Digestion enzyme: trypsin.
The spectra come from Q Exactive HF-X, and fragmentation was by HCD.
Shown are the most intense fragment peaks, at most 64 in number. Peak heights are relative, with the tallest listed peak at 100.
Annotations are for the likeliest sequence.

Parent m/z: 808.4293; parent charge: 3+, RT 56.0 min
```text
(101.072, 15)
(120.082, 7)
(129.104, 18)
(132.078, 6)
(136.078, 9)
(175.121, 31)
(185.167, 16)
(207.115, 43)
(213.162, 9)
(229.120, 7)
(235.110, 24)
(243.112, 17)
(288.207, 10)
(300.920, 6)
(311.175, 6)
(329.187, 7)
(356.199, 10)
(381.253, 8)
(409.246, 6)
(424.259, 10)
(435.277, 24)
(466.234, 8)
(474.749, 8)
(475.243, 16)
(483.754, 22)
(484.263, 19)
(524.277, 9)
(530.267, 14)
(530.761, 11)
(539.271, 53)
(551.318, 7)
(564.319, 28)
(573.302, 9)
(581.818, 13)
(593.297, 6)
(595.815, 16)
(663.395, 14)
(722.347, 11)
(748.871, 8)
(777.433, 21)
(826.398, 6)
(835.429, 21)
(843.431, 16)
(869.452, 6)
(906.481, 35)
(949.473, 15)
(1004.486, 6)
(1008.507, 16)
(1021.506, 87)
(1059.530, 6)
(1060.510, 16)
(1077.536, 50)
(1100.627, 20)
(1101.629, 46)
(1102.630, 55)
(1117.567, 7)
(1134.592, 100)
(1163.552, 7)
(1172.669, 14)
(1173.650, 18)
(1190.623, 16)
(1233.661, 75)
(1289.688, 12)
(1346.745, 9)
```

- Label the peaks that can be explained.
  y1: 175.121
y2: 288.207
y3: 435.277
y4: 564.319
y5: 663.395
y6: 777.433
y7: 906.481
y8: 1021.506
y9: 1134.592
y10: 1233.661
y11: 1346.745
b2: 235.110
b5: 593.297
b6: 722.347
b7: 835.429
b8: 949.473
b8++: 475.243
b9: 1077.536
b9++: 539.271
b10: 1190.623
b10++: 595.815
b11: 1289.688
y8-NH3: 1004.486
y9-NH3: 1117.567
b8-H2O++: 466.234
b9-H2O: 1059.530
b9-NH3: 1060.510
b9-H2O++: 530.267
b9-NH3++: 530.761
a2: 207.115
internal IV-CO: 185.167
internal IV: 213.162
internal ID: 229.120
internal NQ: 243.112
internal INQ: 356.199
immonium Q: 101.072
immonium F: 120.082

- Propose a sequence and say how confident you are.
  SFTKEEINQIVIDENVEFIR
Estimated confidence: 0.99

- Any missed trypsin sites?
  1, namely after K4.

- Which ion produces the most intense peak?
  The peak at m/z 1134.592 belongs to y9, i.e. the last 9 residues (IDENVEFIR), charge 1+.

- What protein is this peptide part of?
  Glutamine synthetase (glnA, A0AB35FXQ4, Leuconostoc gelidum), residues 5 to 24 (shared; other genes: 1).

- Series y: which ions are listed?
  y1, y2, y3, y4, y5, y6, y7, y8, y9, y10 and y11.